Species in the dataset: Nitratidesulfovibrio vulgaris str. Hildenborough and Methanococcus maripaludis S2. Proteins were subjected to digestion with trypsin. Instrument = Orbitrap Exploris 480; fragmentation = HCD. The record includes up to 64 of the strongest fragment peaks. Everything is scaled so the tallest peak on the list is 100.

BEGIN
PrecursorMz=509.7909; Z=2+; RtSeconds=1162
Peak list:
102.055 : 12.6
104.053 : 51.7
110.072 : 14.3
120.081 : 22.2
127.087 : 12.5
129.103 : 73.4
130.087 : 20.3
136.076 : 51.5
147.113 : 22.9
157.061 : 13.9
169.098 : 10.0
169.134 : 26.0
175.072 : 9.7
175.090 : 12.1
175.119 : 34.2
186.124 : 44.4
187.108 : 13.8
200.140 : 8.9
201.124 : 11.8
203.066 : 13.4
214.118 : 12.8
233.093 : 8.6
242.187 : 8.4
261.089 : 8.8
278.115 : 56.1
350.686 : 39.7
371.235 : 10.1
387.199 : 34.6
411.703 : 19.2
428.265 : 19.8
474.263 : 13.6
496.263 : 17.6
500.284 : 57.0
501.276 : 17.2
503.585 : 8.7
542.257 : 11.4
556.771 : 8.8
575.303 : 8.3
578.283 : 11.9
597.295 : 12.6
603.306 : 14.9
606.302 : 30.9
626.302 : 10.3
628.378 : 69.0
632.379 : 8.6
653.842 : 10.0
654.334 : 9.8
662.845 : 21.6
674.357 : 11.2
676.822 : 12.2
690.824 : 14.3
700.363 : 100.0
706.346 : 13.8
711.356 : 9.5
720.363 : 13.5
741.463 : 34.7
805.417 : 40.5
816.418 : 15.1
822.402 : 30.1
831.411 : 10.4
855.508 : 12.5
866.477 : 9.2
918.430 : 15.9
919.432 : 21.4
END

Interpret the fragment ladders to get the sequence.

The precursor sits at m/z 509.7909 with charge 2+, so the neutral mass is 1017.567 Da.

Here is the y series, read from the C-terminus and starting from water plus a proton (19.018):
y1 175.119: +156.101 = R
y3 387.199: +212.080 = perhaps D + P (order unknown)
y4 500.284: +113.085 = L/I
y5 628.378: +128.094 = K
y6 741.463: +113.085 = L/I
y7 855.508: +114.045 = N
Between the last y ion and the whole peptide (MH+): 163.07 = Y

In the b series, reading runs from the N-terminus and begins at a proton (1.007):
b2 278.115: +277.108 = perhaps N + Y (order unknown)
b? 632.379: +354.264 = unidentified residues
(MH+ - H2O) less the final b ion: 368.18 = unidentified residues

These steps get as far as YNLKL(212.080 Da)R, leaving the gaps open. L = Leu or Ile.

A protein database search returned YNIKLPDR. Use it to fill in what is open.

- PD: calculated 212.080, observed 212.080
The whole peptide comes to 1017.561 Da, against 1017.567 measured.

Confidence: 0.99
What each peak is:
175.12  y1
387.20  y3
500.28  y4
628.38  y5
741.46  y6
371.24  y6++
855.51  y7
278.12  b2
632.38  b5
261.09  b2-NH3
501.28  precursor-NH3++
136.08  imm. Y